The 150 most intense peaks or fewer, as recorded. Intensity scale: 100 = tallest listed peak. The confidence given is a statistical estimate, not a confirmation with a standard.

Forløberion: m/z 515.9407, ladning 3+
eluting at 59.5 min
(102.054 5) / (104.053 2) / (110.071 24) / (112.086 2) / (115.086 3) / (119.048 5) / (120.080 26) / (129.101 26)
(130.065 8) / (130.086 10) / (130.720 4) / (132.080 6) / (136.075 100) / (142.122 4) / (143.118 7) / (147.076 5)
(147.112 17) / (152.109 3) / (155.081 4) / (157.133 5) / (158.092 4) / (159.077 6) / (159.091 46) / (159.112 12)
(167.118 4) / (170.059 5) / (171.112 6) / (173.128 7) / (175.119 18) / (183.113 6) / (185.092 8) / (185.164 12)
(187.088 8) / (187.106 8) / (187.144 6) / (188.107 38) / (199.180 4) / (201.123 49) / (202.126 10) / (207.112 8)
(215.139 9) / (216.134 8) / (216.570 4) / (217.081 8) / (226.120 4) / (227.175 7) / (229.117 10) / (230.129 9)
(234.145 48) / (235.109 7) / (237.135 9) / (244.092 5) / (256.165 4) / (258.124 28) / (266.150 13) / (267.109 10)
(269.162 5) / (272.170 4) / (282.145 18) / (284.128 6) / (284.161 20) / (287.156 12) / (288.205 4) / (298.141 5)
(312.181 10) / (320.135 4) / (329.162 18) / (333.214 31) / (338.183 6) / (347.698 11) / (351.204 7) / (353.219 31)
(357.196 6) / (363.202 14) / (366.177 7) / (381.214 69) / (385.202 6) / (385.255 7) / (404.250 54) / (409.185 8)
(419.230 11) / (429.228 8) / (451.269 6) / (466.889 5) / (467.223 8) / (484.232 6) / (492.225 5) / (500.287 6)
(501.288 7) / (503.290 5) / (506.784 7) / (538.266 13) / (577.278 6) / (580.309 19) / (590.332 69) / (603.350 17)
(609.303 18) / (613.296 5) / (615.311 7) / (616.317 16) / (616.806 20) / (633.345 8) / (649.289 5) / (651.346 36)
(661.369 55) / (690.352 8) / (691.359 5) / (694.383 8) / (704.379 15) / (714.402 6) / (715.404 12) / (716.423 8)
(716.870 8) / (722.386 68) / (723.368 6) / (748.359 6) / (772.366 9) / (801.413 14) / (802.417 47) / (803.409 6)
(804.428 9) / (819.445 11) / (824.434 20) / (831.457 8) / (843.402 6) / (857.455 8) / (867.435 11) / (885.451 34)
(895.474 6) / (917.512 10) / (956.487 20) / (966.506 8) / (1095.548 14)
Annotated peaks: 147.112 y1, 234.145 y2, 333.214 y3, 404.250 y4, 590.332 y5, 661.369 y6, 824.434 y7, 895.474 y8, 966.506 y9, 1095.548 y10, 616.806 y11++, 716.870 y13++, 215.139 b2, 451.269 b4, 580.309 b5, 651.346 b6, 722.386 b7, 885.451 b8, 956.487 b9, 129.101 y1-H2O, 130.086 y1-NH3, 216.134 y2-H2O, 287.156 y5-NH3++, 704.379 b7-H2O, 867.435 b8-H2O, 187.144 a2, 857.455 a8, 143.118 int. AV-CO, 159.112 int. VS-CO, 171.112 int. AV, 173.128 int. TV-CO, 183.113 int. TV-H2O, 187.106 int. VS, 201.123 int. TV, 207.112 int. AY-CO, 230.129 int. AW-CO, 235.109 int. AY, 237.135 int. VH, 258.124 int. AW, 267.109 int. HE, 329.162 int. AWA, 338.183 int. TVH, 357.196 int. WAV, 366.177 int. VHE, 409.185 int. HEAA, 467.223 int. TVHE, 492.225 int. AYAW, 102.054 Imm-E, 110.071 Imm-H, 136.075 Imm-Y, 159.091 Imm-W, 202.126 int. TV iso1
Putative IDs:
1. LTVHEAAYAWAVSK (0.99)
Chemical formula: C72H108N18O20 | Monoisotopic mass: 1544.7987 Da | Share of listed intensity explained: 57% | Cleavages seen: 13 of 13 | Protein: Glutamate/leucine/phenylalanine/valine dehydrogenase family protein (TGME49_249390, S8EVN8) | Order not shown by the fragments: none

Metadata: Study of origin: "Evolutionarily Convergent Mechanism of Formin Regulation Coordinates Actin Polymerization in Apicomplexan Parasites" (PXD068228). Species: Toxoplasma gondii ME49. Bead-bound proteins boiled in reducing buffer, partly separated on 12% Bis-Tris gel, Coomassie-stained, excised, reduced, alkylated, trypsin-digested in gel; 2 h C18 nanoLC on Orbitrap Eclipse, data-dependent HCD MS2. The sample: strain: ME49; extract: in-gel tryptic digest. The digestion used trypsin. Tandem mass spectra were obtained on Orbitrap Eclipse.